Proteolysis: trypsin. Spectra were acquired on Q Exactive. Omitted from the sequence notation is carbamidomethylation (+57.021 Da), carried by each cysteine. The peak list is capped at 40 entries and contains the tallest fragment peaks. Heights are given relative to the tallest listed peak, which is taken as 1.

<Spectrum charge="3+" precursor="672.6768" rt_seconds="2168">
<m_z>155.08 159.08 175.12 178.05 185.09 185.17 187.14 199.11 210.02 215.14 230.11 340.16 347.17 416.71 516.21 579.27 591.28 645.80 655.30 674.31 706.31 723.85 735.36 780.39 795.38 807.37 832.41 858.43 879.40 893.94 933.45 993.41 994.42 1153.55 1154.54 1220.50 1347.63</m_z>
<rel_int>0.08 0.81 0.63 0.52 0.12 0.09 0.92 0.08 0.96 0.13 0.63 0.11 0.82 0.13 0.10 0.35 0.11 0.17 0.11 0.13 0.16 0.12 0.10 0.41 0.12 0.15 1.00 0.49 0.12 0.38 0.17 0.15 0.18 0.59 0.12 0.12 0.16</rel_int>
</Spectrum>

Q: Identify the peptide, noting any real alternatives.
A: TGAAGVIVGHGYTPGVTSTDR
Posterior probability: 99%

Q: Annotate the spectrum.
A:
* 155.08 = int. PG
* 159.08 = b2
* 175.12 = y1
* 199.11 = int. TP
* 230.11 = b3
* 340.16 = b5-H2O
* 416.71 = y8^2
* 579.27 = y5
* 645.80 = y12^2
* 674.31 = y13^2
* 723.85 = y14^2
* 735.36 = y7
* 780.39 = y15^2
* 832.41 = y8
* 858.43 = y17^2
* 893.94 = y18^2
* 933.45 = y9
* 1153.55 = y11
* 1347.63 = y13

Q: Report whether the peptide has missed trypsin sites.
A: Count: 0.

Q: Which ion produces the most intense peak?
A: At m/z 832.41: y8, corresponding to the last 8 residues (PGVTSTDR), charge 1+.